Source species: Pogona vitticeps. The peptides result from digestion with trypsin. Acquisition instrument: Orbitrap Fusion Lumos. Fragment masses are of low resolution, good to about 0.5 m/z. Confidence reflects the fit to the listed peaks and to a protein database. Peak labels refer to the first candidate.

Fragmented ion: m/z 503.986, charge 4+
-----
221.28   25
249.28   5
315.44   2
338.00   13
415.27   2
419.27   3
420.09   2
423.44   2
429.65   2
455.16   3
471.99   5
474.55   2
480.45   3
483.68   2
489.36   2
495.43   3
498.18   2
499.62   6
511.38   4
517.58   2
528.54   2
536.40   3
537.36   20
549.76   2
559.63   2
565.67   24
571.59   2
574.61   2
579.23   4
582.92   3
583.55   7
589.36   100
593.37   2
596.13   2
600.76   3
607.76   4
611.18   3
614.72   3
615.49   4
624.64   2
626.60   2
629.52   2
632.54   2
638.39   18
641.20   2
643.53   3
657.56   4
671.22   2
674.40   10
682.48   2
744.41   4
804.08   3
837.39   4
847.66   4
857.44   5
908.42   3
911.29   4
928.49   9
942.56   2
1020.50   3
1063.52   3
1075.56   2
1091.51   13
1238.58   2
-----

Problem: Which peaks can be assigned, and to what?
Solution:
y4 480.45
y5 +G 537.36
y6 +H 674.40
y6^2+ 338.00
y7 +Y 837.39
y8 +A 908.42
y14^2+ 804.08
y15^2+ +S 847.66
y15^3+ 565.67
y17^3+ +FA 638.39
b2 +TF 249.28
a2 221.28

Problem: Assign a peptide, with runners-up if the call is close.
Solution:
#1 TFASGQRDEIAYHGMSSR: 99%

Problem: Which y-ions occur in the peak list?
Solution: y4, y5, y6, y7, y8, y14, y15 and y17.

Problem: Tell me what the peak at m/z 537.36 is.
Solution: The ion at m/z 537.36 is y5, corresponding to the last 5 residues (GMSSR), charge 1+.

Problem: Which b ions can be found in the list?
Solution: b2.